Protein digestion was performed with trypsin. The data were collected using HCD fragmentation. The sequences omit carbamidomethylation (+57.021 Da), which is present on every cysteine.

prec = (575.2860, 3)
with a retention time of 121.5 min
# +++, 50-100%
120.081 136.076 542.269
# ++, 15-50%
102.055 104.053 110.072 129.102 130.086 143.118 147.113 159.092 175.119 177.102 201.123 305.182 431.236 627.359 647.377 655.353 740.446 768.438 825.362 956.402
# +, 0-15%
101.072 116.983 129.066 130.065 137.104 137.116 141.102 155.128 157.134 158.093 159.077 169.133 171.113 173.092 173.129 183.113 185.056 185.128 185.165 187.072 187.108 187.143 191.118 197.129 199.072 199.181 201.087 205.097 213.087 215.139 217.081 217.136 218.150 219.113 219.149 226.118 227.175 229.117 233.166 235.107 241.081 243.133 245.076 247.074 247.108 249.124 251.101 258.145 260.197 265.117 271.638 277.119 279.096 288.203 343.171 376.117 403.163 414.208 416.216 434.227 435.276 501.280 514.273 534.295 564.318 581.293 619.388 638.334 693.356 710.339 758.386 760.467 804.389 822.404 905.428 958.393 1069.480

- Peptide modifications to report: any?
  Yes; deamidation on N9.

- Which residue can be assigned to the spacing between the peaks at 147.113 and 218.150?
  Peak-to-peak difference 71.037; matches alanine (A), residue mass 71.037.

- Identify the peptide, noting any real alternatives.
  RGEAQLLMN(+0.98)EFESAK (prob. 0.99)

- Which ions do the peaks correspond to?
  101.072 [imm(Q)]; 102.055 [imm(E)]; 104.053 [imm(M)]; 120.081 [imm(F)]; 129.102 [y1-H2O]; 130.086 [y1-NH3]; 147.113 [y1]; 201.123 [y2-NH3]; 218.150 [y2]; 271.638 [b5^2]; 305.182 [y3]; 343.171 [b3]; 376.117 [internal MN(+0.98)E]; 414.208 [b4]; 416.216 [y4-H2O]; 434.227 [y4]; 514.273 [a5]; 542.269 [b5]; 581.293 [y5]; 627.359 [a6]; 655.353 [b6]; 710.339 [y6]; 740.446 [a7]; 768.438 [b7]; 825.362 [y7]; 956.402 [y8]; 1069.480 [y9]